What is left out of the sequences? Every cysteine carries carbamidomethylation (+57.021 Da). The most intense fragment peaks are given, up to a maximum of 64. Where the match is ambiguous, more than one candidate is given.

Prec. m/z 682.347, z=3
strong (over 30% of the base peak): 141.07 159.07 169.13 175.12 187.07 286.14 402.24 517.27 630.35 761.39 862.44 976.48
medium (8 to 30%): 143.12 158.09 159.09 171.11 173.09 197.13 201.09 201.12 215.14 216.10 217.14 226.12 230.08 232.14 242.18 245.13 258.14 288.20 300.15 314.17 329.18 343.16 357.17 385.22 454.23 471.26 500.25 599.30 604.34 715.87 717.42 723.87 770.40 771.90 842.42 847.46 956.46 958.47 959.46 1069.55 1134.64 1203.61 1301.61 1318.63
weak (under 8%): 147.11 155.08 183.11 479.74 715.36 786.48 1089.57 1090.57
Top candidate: GEVAELKDNINTMIDNLR
Confidence in the match: 0.99
Calculated monoisotopic mass: 2044.0259 Da
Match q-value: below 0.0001
Neutral mass: 2044.019 Da
Residues whose order the peaks leave open: G1-E2, E5-L6
Annotated peaks:
* 187.07 = b_2
* 630.35 = y_5
* 402.24 = y_3
* 517.27 = y_4
* 761.39 = y_6
* 159.07 = a_2
* 862.44 = y_7
* 976.48 = y_8
* 286.14 = b_3
* 175.12 = y_1
* 1318.63 = y_11
* 959.46 = y_8-NH3
* 956.46 = b_9
* 171.11 = int. VA
* 958.47 = y_8-H2O
* 217.14 = int. MI-CO
* 201.09 = int. AE
* 300.15 = int. EVA
* 258.14 = a_3
* 143.12 = int. VA-CO
* 242.18 = int. LK
* 343.16 = int. DNI
* 230.08 = int. DN
* 158.09 = y_1-NH3
* 599.30 = b_6
* 842.42 = b_8
* 1301.61 = y_11-NH3
* 1203.61 = y_10
* 385.22 = y_3-NH3
* 500.25 = y_4-NH3
* 471.26 = int. LKDN
* 1069.55 = b_10
* 723.87 = y_12^2+
* 771.90 = y_13-NH3^2+
* 288.20 = y_2
* 357.17 = b_4
* 216.10 = int. NT
* 245.13 = int. MI
* 173.09 = int. AE-CO
* 329.18 = a_4
* 314.17 = int. AEL
* 715.87 = y_12-NH3^2+ M+1
* 479.74 = y_8-H2O^2+
* 1090.57 = y_9 M+1
* 1089.57 = y_9
* 715.36 = y_12-NH3^2+

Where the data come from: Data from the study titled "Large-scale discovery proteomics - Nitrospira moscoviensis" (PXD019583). The biological source of the sample is Nitrospira moscoviensis. Sample conditions: run type: fraction series; strain: M-1; genome: NZ_CP011801.1; material: cells; medium: NOB mineral salts medium with nitrite; setting: membrane bioreactor, steady state; extract: soluble protein fraction, high pH reversed-phase fractionated; fraction: high pH fraction 6. Proteins were cut into peptides with trypsin. The instrument used was Q Exactive.